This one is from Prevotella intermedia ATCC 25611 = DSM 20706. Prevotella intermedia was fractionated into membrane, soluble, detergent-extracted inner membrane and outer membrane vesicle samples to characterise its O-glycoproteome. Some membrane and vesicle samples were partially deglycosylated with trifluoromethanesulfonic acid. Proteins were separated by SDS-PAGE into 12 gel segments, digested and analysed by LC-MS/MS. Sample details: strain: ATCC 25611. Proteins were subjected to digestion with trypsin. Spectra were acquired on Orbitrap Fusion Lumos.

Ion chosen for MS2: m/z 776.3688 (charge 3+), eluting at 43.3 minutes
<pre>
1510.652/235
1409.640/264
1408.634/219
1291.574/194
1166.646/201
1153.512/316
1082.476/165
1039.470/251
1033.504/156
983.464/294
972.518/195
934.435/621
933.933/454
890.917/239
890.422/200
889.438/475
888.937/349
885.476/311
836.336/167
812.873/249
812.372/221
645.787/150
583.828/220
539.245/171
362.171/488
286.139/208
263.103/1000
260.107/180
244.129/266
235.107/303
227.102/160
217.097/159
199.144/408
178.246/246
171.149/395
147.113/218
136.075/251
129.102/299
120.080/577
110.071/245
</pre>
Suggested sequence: FDVVSGVIGYHAFVC[+57.0215]HGYKDG
How sure: very strong
Modifications: carbamidomethylation on C15
Molecular formula: C107H151N27O30S
Bonds covered: 11 of 20
Stretches of unproven order: F1-D2, G6-V7, G9-Y10, F13-V14, C15-H16, G17-G21
Peak labels:
110.071 → Imm-H
120.080 → Imm-F
136.075 → Imm-Y
171.149 → int VV-28
199.144 → int VV
235.107 → a2
244.129 → int KD
260.107 → int VC[+57.0215]
263.103 → b2
362.171 → b3
539.245 → y5
645.787 → y11^2+
812.372 → y14^2+
812.873 → y14^2+ isotope
836.336 → y7
890.422 → y16^2+
890.917 → y16^2+ isotope
933.933 → y17^2+
934.435 → y17^2+ isotope
983.464 → y18^2+
1082.476 → y9
1153.512 → y10
1510.652 → y13